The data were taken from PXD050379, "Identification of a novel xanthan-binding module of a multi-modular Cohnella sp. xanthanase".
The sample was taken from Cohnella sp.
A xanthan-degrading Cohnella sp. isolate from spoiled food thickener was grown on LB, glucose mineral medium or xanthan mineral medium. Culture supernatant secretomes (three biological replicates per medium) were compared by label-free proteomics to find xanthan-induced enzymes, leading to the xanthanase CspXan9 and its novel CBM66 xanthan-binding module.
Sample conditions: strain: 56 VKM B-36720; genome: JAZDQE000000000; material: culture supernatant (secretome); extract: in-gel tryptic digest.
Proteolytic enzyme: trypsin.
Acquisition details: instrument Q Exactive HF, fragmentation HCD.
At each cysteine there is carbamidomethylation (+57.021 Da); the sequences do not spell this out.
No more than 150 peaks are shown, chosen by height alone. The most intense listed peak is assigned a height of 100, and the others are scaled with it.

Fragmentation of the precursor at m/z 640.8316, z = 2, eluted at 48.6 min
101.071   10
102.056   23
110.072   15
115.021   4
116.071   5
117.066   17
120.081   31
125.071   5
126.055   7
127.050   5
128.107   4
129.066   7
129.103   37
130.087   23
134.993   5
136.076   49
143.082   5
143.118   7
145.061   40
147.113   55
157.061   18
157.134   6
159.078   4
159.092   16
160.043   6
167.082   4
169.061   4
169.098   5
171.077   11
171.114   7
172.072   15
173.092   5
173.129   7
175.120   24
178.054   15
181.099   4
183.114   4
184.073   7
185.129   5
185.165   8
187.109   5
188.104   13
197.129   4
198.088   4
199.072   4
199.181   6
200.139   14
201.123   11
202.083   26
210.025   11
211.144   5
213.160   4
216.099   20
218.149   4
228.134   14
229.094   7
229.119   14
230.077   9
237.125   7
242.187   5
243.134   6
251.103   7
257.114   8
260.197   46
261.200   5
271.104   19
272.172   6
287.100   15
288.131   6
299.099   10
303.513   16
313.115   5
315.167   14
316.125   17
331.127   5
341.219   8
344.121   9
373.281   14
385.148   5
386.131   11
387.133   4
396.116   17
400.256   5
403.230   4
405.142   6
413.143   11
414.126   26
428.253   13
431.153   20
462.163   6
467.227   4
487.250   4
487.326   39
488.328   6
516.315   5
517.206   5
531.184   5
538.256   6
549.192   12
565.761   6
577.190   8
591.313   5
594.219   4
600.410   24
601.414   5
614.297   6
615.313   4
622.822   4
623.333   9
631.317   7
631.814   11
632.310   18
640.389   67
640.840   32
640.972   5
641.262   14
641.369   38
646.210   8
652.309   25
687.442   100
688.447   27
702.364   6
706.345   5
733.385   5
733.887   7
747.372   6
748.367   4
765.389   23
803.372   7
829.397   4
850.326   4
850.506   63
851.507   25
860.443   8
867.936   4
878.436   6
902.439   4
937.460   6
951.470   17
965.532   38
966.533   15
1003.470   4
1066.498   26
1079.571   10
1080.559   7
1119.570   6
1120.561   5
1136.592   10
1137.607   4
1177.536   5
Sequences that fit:
#1 SGGNDYSINILK	99%
Modified residues: none
Chemical formula: C55H89N15O20
Calculated mass: 1279.6408 Da
Error: +6.1 ppm
Backbone bonds with an ion: 10 of 11
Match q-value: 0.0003
Protein match: Oligopeptidase F (pepF, A0ABT6TJ53)
Position in protein: 555-566
Order not shown by the fragments: S1-G2
Marked peaks: 147.113 is y1 +K, 260.197 is y2 +L, 373.281 is y3 +I, 487.326 is y4 +N, 600.410 is y5 +I, 687.442 is y6 +S, 850.506 is y7 +Y, 965.532 is y8 +D, 1079.571 is y9 +N, 1136.592 is y10 +G, 145.061 is b2 +SG, 202.083 is b3 +G, 316.125 is b4 +N, 431.153 is b5 +D, 594.219 is b6 +Y, 129.103 is y1-H2O, 130.087 is y1-NH3, 242.187 is y2-H2O, 1119.570 is y10-NH3, 127.050 is b2-H2O, 184.073 is b3-H2O, 299.099 is b4-NH3, 413.143 is b5-H2O, 414.126 is b5-NH3, 577.190 is b6-NH3, 117.066 is a2, 288.131 is a4, 632.310 is precursor-NH3++, 172.072 is internal GN, 173.129 is internal SI-CO, 183.114 is internal SI-H2O, 200.139 is internal IN-CO, 201.123 is internal SI, 228.134 is internal IN, 229.094 is internal GGN, 230.077 is internal ND, 251.103 is internal YS, 287.100 is internal GND, 315.167 is internal SIN, 341.219 is internal INI, 344.121 is internal GGND, 428.253 is internal SINI, 136.076 is immonium Y, 261.200 is y2 13C, 488.328 is y4 13C, 601.414 is y5 13C, 688.447 is y6 13C, 851.507 is y7 13C, 966.533 is y8 13C